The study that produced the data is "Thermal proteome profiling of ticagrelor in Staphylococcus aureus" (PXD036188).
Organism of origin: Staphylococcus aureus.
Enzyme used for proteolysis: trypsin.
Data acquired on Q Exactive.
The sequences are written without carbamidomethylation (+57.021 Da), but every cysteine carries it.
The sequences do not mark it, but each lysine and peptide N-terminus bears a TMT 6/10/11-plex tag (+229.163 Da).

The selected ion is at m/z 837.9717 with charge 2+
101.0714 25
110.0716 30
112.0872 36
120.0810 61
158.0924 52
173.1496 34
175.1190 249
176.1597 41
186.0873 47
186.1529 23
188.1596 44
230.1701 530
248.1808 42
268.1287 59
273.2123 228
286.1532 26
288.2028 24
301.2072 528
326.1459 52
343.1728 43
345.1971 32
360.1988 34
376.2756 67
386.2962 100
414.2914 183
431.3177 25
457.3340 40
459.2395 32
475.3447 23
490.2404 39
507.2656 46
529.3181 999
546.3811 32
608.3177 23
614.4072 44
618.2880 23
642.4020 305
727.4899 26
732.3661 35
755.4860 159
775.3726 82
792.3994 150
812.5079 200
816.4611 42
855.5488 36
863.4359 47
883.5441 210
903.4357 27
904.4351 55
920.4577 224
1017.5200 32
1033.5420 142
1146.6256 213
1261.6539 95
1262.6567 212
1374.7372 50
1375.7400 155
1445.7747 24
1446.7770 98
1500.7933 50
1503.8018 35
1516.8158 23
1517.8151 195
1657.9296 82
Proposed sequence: AIDIIGAPSTFGQR
Reliability: confident, 99%
Molecular formula: C72[13C]4H124N19[15N]O22; Calculated monoisotopic mass: 1673.9304 Da; Error: -0.9 ppm; Measured neutral mass: 1673.929 Da
Identified fragments:
- 101.0714: imm. Q
- 112.0872: imm. R-NH3
- 120.0810: imm. F
- 158.0924: y1-NH3
- 175.1190: y1
- 186.0873: GQ internal
- 230.1701: tag ion
- 273.2123: a1
- 286.1532: y2-NH3
- 301.2072: b1
- 343.1728: y3-NH3
- 360.1988: y3
- 386.2962: a2
- 414.2914: b2
- 490.2404: y4-NH3
- 507.2656: y4
- 529.3181: b3
- 608.3177: y5
- 614.4072: a4
- 618.2880: PSTFGQ internal
- 642.4020: b4
- 727.4899: a5
- 755.4860: b5
- 775.3726: y7-NH3
- 792.3994: y7
- 812.5079: b6
- 855.5488: a7
- 863.4359: y8
- 883.5441: b7
- 903.4357: y9-NH3
- 920.4577: y9
- 1033.5420: y10
- 1146.6256: y11
- 1261.6539: y12
- 1374.7372: y13